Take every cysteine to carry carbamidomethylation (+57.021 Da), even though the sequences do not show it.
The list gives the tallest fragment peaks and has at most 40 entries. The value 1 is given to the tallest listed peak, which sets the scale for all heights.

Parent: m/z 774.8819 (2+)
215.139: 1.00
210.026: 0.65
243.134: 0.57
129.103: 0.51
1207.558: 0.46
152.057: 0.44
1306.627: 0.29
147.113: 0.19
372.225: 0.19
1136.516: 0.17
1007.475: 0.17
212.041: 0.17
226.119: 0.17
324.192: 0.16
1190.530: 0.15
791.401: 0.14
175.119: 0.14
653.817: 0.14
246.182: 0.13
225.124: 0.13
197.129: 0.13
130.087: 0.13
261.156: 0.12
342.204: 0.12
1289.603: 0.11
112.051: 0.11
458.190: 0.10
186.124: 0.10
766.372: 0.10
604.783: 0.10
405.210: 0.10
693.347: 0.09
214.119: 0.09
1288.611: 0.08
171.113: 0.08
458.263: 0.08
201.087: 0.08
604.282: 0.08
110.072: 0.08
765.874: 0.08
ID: EIVAETDRETGSNK
Estimated probability: 99%
Other contenders: none close
PTMs: none
Chemical formula: C62H105N19O27
Mass error: +4.2 ppm
Bonds covered: 8 of 13
Matched peaks:
  129.10 y(1)-H2O
  130.09 y(1)-NH3
  147.11 y(1)
  171.11 internal VA
  201.09 internal AE
  215.14 a(2)
  225.12 b(2)-H2O
  243.13 b(2)
  261.16 y(2)
  324.19 b(3)-H2O
  342.20 b(3)
  405.21 y(4)
  604.28 y(11)++
  604.78 y(11)++ isotope
  653.82 y(12)++
  765.87 prec-H2O++
  766.37 prec-NH3++
  791.40 y(7)
  1007.48 y(9)
  1136.52 y(10)
  1190.53 y(11)-NH3
  1207.56 y(11)
  1288.61 b(12)
  1289.60 y(12)-NH3
  1306.63 y(12)

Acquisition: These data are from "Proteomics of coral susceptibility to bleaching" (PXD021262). Experimental condition: organism: Montipora capitata; material: coral tissue and skeletal matrix. Protein cleavage by trypsin. Acquisition details: instrument Q Exactive, fragmentation HCD.